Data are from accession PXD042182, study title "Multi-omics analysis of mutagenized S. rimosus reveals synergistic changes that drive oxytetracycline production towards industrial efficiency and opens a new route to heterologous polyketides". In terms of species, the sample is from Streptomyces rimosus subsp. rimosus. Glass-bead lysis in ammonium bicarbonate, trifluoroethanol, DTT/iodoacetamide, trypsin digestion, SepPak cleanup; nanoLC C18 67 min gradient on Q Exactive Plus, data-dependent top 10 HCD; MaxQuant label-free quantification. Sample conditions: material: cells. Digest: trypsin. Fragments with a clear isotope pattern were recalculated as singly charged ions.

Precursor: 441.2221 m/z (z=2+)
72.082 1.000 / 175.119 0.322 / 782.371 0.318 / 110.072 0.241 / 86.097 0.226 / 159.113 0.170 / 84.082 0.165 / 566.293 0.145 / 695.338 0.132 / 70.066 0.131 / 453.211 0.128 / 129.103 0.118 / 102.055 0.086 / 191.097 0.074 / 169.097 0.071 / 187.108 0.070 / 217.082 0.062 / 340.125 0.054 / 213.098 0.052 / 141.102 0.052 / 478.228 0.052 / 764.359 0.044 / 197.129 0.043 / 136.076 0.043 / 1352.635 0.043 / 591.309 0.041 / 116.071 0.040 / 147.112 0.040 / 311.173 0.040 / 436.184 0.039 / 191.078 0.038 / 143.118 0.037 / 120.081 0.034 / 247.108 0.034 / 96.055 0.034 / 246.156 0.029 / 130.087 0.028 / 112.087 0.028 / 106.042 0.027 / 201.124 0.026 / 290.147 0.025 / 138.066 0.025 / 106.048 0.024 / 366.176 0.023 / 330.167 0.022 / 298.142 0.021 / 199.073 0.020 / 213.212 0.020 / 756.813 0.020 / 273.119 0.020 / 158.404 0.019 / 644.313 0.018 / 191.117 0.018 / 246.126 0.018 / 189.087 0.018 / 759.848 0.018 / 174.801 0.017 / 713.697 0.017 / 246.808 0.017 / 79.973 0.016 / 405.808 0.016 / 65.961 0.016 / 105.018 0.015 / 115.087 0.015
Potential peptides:
1. VSEIYDR 99%
PTMs: none | Elemental formula: C38H60N10O14 | Matched intensity: 62% | Backbone bonds with an ion: 6 of 6 | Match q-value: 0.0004 | Source protein: Proteasome subunit alpha (prcA, A0ABY3ZA89) | Position in protein: 53-59
Peak annotations: 72.08 -> immonium V, 86.10 -> immonium L/I, 102.06 -> immonium E, 112.09 -> immonium R-NH3, 136.08 -> immonium Y, 159.11 -> a2, 169.10 -> b2-H2O, 175.12 -> y1, 187.11 -> b2, 189.09 -> int(SE-CO), 199.07 -> int(SE-H2O), 217.08 -> int(SE), 273.12 -> y2-NH3, 290.15 -> y2, 298.14 -> b3-H2O, 330.17 -> int(SEI), 436.18 -> y3-NH3, 453.21 -> y3, 566.29 -> y4, 695.34 -> y5, 764.36 -> y6-H2O, 782.37 -> y6